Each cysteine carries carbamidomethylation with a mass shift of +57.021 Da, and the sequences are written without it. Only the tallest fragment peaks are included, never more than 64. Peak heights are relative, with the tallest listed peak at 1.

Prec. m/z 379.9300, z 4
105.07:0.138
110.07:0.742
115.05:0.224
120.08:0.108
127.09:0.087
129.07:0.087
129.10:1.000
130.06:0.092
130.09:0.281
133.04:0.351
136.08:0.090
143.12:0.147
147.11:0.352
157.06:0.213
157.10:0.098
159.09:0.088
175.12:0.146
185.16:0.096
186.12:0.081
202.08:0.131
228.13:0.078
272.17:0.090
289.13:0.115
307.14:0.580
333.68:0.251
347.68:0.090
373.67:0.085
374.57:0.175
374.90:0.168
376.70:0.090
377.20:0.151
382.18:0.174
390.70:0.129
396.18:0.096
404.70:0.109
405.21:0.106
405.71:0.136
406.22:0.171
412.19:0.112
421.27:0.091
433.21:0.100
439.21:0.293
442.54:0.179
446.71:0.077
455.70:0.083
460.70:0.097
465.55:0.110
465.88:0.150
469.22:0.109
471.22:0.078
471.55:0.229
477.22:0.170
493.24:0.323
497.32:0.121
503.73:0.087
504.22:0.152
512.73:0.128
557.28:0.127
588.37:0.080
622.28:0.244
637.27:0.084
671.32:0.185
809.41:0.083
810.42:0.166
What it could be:
1. SNVRWDHESVCK (99%)
Modifications: only the fixed ones | Formula: C63H97N21O21S | Calculated monoisotopic mass: 1515.6889 Da | Cleavages seen: 6 of 11 | Protein's organism: Mus musculus | Residues whose order the peaks leave open: V3-H7, S9-V10
Assignments: [(129.10, "y1-H2O"), (110.07, "imm. H"), (307.14, "y2"), (147.11, "y1"), (133.04, "imm. C(cam)"), (493.24, "y4"), (439.21, "y10+++"), (130.09, "y1-NH3"), (622.28, "y5"), (477.22, "y11+++"), (504.22, "b8-NH3++"), (202.08, "b2"), (512.73, "b8++"), (557.28, "VRWD internal"), (289.13, "y2-H2O"), (159.09, "imm. W"), (503.73, "b8-H2O++")]

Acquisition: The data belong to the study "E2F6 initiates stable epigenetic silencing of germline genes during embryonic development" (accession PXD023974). Species sampled: Mus musculus. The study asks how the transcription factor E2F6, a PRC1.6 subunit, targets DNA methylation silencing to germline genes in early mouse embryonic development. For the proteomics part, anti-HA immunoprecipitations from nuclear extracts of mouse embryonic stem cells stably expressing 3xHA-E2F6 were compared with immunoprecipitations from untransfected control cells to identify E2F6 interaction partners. Conditions of this sample: strain: E14TG2a embryonic stem cells; material: nuclear extract; genotype: 3xHA-E2F6 expressing; treatment: anti-HA immunoprecipitation. Spectrometer: Q Exactive Plus.